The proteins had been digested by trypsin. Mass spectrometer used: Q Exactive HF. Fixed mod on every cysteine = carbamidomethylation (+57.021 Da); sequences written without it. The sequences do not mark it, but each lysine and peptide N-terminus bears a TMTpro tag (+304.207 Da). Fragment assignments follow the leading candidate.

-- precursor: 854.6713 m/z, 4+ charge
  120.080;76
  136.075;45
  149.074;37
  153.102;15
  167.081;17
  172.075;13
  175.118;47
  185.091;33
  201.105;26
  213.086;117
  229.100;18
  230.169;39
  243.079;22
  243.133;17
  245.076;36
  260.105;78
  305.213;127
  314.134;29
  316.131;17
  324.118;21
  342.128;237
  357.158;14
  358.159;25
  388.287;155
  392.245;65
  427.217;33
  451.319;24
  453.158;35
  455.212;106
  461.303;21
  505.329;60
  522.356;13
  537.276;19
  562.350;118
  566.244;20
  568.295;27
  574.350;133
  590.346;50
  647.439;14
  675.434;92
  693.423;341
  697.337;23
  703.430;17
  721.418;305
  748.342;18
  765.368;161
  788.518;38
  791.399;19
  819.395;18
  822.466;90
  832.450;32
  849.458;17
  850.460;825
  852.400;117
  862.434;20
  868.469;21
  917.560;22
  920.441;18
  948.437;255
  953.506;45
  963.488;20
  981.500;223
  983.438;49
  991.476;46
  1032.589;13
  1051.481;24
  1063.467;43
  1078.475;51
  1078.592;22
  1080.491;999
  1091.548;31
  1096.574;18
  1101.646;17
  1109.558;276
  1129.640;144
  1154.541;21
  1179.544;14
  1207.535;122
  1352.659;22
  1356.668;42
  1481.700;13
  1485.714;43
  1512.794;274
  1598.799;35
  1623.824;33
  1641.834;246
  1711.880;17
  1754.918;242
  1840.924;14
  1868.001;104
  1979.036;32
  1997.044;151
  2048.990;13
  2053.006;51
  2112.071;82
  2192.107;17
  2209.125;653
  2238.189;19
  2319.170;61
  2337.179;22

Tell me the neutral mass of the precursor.
3414.656 Da. Working: subtract the proton mass 1.00728 from the m/z, then multiply by 4.

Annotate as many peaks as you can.
120.08 Imm-F; 136.08 Imm-Y; 167.08 int. SP-H2O; 175.12 y1; 185.09 int. SP; 201.11 int. PM-CO; 213.09 int. PD; 229.10 int. PM; 243.13 int. EL; 245.08 int. DE; 260.11 int. MQ; 305.21 intact tag; 316.13 int. PMS; 324.12 int. PDE-H2O; 342.13 int. PDE; 357.16 int. MQP; 358.16 int. DEL; 392.25 b1; 455.21 int. PDEL; 505.33 b2; 537.28 y4; 562.35 int. EK; 568.30 int. PDELL; 574.35 b3-H3PO4; 675.43 int. LEK; 697.34 int. PDELLE; 721.42 b4-H3PO4; 748.34 y6-NH3; 765.37 y6; 788.52 int. LLEK; 791.40 a4; 819.40 b4; 850.46 b5-H3PO4; 852.40 y7; 920.44 a5; 948.44 b5; 981.50 b6-H3PO4; 983.44 y8; 1063.47 y9-NH3; 1080.49 y9; 1109.56 b7-H3PO4; 1179.54 a7; 1207.54 b7; 1512.79 y10; 1623.82 y11-H2O; 1641.83 y11; 1754.92 y12; 1868.00 y13; 1979.04 y14-H2O; 1997.04 y14; 2112.07 y15; 2192.11 y16-NH3; 2209.13 y16; 2238.19 b14-H3PO4; 2337.18 y17

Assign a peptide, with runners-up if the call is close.
SLS(+79.97)FEMQPDELLEKPMSPMQYAR (almost certain, 99%)

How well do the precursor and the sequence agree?
Calc. m/z 854.6713, error 0.0 ppm.

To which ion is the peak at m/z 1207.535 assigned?
The peak at m/z 1207.535 belongs to b7, i.e. the first 7 residues (SLSFEMQ), charge 1+.

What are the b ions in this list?
b1, b2, b4, b5 and b7.

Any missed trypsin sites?
The peptide contains none.